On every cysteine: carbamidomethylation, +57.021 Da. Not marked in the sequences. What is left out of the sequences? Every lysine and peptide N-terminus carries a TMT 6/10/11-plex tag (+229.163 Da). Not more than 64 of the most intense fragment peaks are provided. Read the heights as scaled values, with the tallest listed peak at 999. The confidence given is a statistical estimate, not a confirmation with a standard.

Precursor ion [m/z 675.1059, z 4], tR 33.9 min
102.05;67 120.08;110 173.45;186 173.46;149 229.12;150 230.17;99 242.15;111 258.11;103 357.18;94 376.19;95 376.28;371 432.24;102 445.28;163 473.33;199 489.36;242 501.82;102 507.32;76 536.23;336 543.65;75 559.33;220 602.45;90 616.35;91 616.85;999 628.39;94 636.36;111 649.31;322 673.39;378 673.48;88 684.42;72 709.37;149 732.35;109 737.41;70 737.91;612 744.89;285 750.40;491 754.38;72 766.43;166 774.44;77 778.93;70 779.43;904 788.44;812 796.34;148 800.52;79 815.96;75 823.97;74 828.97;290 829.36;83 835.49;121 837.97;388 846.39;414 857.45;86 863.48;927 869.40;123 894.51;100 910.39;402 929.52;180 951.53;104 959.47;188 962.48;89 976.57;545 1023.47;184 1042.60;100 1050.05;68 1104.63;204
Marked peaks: 376.19 -> y3 +NSR | 536.23 -> y4 +C | 649.31 -> y5 +L | 796.34 -> y6 +M(+15.99) | 910.39 -> y7 +N | 1023.47 -> y8 +I | 445.28 -> b4++ | 501.82 -> b5++ +I | 559.33 -> b6++ +D | 616.85 -> b7++ +D | 673.39 -> b8++ +I | 737.91 -> b9++ +E | 788.44 -> b10++ +T | 837.97 -> b11++ +V | 894.51 -> b12++ +I | 951.53 -> b13++ +N | 732.35 -> y6-CH4SO | 846.39 -> y7-CH4SO | 959.47 -> y8-CH4SO | 779.43 -> b10-H2O++ | 828.97 -> b11-H2O++ | 229.12 -> internal ID | 102.05 -> immonium E | 230.17 -> cleaved tag
Proposed sequence: TSNKIDDIETVINM(+15.99)LCNSR
Estimated confidence: confident
Other possibilities: nothing close
Modifications: oxidation on M14
Chemical formula: C106[13C]8H195N29[15N]2O39S2
Error: +2.4 ppm
Share of listed intensity explained: 54%
Backbone bonds with an ion: 13 of 18
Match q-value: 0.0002
Organism: Homo sapiens

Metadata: Sample source (organism): Homo sapiens. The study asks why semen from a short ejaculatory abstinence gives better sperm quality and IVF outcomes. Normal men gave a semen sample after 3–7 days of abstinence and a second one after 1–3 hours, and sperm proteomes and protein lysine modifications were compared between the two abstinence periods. Recorded for this sample: material: sperm from semen; clinical group: normal. The protease here was trypsin. How were the spectra acquired? On Orbitrap Fusion, using HCD.